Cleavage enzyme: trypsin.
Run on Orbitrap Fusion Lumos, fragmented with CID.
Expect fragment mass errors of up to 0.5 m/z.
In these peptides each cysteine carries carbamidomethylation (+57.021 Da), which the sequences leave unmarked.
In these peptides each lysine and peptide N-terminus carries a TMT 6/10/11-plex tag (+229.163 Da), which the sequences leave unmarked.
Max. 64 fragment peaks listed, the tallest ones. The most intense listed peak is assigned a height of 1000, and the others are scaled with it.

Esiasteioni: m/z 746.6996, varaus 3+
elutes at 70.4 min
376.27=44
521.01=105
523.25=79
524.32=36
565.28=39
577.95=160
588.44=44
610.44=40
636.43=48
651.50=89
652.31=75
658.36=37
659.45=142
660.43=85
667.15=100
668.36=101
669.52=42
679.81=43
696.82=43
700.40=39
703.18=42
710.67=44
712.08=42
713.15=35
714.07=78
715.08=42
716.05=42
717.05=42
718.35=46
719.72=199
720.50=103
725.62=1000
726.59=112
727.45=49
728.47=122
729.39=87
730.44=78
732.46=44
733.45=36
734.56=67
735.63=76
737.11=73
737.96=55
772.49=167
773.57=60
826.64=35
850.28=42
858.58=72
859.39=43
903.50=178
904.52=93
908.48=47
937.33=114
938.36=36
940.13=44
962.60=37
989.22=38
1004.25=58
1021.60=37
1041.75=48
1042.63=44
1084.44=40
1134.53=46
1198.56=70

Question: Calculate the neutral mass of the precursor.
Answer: 2237.077 Da, i.e. (m/z − 1.00728) × 3.

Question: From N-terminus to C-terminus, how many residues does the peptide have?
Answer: It has 18 residues.

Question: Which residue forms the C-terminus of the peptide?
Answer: Arginine (R).

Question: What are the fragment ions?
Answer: 521.01 b8 2+; 523.25 y4; 524.32 y4 M+1; 577.95 b9 2+; 588.44 b4; 651.50 b10 2+; 659.45 b5 or y11-H2O 2+; 668.36 y11 2+; 679.81 b11 2+; 725.62 y12-NH3 2+; 772.49 b6; 773.57 b6 M+1; 858.58 b14 2+; 903.50 b7; 904.52 b7 M+1; 937.33 y8; 938.36 y8 M+1; 940.13 b15 2+; 1084.44 y9; 1198.56 y10

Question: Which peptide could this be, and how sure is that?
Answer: SSLAALMHNM[+15.9949]GEVEYQGR
Estimated confidence: confident, 99%
Could also be: none in contention

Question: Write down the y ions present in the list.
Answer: y4, y8, y9, y10 and y11.

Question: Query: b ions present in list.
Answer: b4, b6, b7, b8, b9, b10, b11, b14 and b15.

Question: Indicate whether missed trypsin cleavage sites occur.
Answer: No site was missed.

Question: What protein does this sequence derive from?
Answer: DUF3531 domain-containing protein (Synpcc7942_0562, Q31QS5), residues 73 to 90.